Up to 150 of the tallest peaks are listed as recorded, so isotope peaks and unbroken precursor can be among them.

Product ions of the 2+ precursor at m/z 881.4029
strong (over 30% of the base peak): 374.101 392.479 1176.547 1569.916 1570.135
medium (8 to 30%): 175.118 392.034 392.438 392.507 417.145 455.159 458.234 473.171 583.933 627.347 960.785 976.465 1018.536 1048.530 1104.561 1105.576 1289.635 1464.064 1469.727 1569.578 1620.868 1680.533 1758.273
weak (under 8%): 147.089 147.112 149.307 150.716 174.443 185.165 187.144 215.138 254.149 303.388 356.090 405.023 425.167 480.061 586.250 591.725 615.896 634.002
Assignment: C(+39.99)ETVLEASFDHLTEK (weak, 40%); or something unlisted (weak, 60%)
Neutral mass: 1760.791 Da
Identified fragments: 147.112 (y1) | 627.347 (y5) | 976.465 (y8) | 1176.547 (y10) | 1289.635 (y11) | 374.101 (b3) | 473.171 (b4) | 586.250 (b5) | 356.090 (b3-18) | 455.159 (b4-18)

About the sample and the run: Organism of origin: Schistosoma mansoni. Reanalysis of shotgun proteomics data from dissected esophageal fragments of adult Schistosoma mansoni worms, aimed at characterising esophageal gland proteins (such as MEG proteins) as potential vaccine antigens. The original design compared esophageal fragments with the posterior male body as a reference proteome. Sample details: material: esophageal fragment of adult worm; time: adult, 45 days after mouse infection. Peptides were produced with trypsin as the protease. Which instrument? Q Exactive HF.